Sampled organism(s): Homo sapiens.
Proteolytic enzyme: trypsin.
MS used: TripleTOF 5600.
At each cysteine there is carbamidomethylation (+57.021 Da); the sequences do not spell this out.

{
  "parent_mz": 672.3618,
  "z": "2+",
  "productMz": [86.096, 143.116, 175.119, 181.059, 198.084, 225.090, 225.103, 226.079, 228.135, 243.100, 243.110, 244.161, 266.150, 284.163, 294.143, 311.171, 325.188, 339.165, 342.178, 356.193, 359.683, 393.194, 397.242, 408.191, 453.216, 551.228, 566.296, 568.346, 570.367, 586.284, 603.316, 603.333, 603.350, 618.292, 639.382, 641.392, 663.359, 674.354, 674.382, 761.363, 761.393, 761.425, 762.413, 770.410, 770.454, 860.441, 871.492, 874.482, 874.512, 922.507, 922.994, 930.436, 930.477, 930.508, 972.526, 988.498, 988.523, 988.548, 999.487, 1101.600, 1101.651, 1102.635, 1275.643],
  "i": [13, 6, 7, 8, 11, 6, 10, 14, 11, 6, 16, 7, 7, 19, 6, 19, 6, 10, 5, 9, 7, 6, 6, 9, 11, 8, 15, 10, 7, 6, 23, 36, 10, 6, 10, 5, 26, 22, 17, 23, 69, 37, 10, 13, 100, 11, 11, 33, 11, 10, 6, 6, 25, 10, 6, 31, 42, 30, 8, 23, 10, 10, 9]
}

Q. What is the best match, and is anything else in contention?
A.
1) QNINLSAPIMSR: probable

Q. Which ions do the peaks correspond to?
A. 761.39 y7, 988.52 y9, 603.33 y5, 874.48 y8, 663.36 parent-18^2, 1101.60 y10, 674.35 y6, 243.11 b2, 566.30 b5-17, 226.08 b2-17, 86.10 imm. L/I, 453.22 b4-17, 339.17 b3-17, 356.19 b3, 175.12 y1, 393.19 y3, 342.18 internal NIN

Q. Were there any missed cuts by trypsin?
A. There are none.

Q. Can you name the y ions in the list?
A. y1, y3, y5, y6, y7, y8, y9 and y10.